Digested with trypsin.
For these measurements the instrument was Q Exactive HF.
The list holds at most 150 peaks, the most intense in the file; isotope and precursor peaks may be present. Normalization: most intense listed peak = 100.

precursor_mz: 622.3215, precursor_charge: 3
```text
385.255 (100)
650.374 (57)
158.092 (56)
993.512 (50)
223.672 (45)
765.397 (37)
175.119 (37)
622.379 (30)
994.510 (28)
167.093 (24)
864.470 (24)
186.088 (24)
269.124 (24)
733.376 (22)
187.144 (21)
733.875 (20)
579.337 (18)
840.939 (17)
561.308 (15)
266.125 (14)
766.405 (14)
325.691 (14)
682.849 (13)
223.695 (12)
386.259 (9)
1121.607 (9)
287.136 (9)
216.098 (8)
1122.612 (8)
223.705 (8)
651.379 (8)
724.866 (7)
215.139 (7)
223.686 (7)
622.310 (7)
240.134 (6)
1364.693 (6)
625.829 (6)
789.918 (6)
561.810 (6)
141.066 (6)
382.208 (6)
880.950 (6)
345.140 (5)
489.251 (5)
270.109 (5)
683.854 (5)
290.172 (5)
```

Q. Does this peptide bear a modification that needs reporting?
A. Yes, record carbamidomethylation on H13.

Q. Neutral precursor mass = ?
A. The value is 1863.943 Da, the product of (m/z − 1.00728) and 3.

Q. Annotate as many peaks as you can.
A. 175.119 -> y1 | 385.255 -> y3 | 579.337 -> y4 | 290.172 -> y4²⁺ | 650.374 -> y5 | 325.691 -> y5²⁺ | 765.397 -> y6 | 864.470 -> y7 | 993.512 -> y8 | 1121.607 -> y9 | 561.308 -> y9²⁺ | 625.829 -> y10²⁺ | 1364.693 -> y11 | 682.849 -> y11²⁺ | 733.376 -> y12²⁺ | 789.918 -> y13²⁺ | 186.088 -> b2 | 287.136 -> b3 | 724.866 -> y12-NH3²⁺ | 269.124 -> b3-H2O | 270.109 -> b3-NH3 | 382.208 -> b4-H2O | 158.092 -> a2 | 187.144 -> internal TL-CO | 215.139 -> internal TL | 216.098 -> internal TN | 266.125 -> internal AH[Carbamidomethyl] | 345.140 -> internal TNE | 386.259 -> y3 13C | 561.810 -> y9²⁺ 13C | 651.379 -> y5 13C | 733.875 -> y12²⁺ 13C | 766.405 -> y6 13C | 994.510 -> y8 13C | 1122.612 -> y9 13C

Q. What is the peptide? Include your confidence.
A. NATLTNEKEVDAH[Carbamidomethyl]PIR
Conf.: strong, 90%
Other possibilities: -

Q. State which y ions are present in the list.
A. y1, y3, y4, y5, y6, y7, y8, y9, y10, y11, y12 and y13.